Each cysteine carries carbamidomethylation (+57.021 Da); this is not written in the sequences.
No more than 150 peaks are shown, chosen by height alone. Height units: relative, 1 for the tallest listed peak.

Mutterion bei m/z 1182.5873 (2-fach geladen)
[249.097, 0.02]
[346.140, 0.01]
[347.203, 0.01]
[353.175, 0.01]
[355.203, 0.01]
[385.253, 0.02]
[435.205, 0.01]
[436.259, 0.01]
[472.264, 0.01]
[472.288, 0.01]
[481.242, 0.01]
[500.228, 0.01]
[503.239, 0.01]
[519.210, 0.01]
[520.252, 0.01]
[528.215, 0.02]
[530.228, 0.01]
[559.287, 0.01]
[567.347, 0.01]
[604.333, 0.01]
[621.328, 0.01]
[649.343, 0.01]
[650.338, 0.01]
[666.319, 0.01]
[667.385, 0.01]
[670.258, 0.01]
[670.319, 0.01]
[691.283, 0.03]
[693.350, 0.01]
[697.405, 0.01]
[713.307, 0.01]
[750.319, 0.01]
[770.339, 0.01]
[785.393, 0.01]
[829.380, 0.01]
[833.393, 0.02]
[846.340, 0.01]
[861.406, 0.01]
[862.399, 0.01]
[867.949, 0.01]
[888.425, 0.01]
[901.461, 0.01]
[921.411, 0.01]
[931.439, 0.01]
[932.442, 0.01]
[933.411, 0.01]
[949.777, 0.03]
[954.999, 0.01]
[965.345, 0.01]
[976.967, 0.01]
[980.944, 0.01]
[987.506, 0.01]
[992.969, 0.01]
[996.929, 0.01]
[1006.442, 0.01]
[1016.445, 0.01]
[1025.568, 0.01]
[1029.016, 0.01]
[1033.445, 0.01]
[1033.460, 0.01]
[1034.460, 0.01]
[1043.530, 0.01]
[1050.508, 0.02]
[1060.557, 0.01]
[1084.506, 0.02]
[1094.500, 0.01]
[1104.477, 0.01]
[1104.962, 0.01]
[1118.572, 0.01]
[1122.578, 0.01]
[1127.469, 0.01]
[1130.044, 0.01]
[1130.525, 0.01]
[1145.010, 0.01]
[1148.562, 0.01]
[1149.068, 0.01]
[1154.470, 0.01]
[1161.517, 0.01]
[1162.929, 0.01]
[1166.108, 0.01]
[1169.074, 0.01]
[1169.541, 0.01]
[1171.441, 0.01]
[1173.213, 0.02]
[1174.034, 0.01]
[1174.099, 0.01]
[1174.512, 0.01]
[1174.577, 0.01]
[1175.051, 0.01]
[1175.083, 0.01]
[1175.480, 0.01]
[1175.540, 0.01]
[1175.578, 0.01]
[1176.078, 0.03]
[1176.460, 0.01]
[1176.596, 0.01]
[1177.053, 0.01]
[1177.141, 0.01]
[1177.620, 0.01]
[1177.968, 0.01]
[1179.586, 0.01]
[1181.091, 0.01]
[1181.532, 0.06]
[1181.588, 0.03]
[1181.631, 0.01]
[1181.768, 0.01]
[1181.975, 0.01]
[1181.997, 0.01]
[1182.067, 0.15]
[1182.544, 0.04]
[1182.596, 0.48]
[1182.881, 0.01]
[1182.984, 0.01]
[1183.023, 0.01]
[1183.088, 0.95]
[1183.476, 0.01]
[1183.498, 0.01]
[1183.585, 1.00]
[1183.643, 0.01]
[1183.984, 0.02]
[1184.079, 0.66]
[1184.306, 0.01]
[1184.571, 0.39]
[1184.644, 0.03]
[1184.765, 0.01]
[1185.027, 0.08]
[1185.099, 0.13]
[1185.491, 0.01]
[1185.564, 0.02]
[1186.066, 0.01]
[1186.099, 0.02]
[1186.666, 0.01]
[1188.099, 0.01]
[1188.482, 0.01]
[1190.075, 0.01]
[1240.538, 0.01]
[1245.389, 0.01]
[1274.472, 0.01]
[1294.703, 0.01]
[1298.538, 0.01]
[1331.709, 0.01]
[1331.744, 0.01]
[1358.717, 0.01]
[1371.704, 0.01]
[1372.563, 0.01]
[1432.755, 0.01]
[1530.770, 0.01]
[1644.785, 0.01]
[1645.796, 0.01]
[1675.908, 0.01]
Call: NFEHYGLATPIYTHFTSPIR (probable)
Modifications: none
Precursor error: -4.2 ppm
Explained intensity: 12%
Backbone bonds with an ion: 9 of 19
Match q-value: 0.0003
Measured neutral mass: 2363.160 Da
Order taken from the database: N1-E3, G6-A8, I11-H14, F15-T16, P18-R20
Fragment ions: y3 385.253; y4 472.288; b4 528.215; b5 691.283; b8 932.442; y17^2 987.506; b9-NH3 1016.445; b9 1033.460; b9 iso1 1034.460; y18-NH3^2 1043.530; b10 1130.525; p-NH3^2 1174.099; p^2 1182.596; y11 1331.709; y12 1432.755; b14 1644.785; b14 iso1 1645.796

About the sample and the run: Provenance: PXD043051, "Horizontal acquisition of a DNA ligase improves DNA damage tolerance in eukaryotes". Organism: Adineta vaga. Sample details: material: whole animal soluble protein extract. Proteolysis: trypsin. Instrument: timsTOF Pro.